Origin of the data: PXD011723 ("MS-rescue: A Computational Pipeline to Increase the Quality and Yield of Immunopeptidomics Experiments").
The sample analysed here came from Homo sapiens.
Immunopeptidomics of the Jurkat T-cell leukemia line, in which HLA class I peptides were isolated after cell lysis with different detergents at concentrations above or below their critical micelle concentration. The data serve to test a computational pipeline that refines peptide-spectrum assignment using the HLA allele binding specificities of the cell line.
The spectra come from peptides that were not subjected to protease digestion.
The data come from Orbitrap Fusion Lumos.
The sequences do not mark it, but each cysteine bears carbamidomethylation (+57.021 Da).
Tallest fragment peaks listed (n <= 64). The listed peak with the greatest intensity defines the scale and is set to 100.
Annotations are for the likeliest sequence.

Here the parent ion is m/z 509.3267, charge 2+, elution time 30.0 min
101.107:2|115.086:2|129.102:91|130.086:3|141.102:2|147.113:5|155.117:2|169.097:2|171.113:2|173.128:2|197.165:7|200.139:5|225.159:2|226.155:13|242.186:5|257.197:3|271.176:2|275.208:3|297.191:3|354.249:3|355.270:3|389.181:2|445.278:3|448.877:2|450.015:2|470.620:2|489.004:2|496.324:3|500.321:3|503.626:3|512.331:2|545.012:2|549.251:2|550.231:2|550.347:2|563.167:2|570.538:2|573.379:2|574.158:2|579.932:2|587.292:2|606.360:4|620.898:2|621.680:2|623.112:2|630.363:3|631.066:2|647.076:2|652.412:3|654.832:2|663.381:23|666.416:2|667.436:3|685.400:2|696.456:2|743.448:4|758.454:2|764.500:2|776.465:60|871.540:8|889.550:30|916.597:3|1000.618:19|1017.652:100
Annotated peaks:
147.113,y1
275.208,y2
606.360,y5
663.381,y6
776.465,y7
889.550,y8
445.278,y8^2+
242.186,b2
355.270,b3
743.448,b7
871.540,b8
129.102,y1-18
130.086,y1-17
257.197,y2-18
758.454,y7-18
225.159,b2-17
101.107,a1
500.321,precursor-18^2+
389.181,internal GPFS
Rank 1: KIIGPFSKK
P(correct): 99%
Modified residues: none
Explained intensity: 53%
Bond coverage: 6 of 8
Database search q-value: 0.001
Measured neutral mass: 1016.639 Da
Stretches of unproven order: P5-S7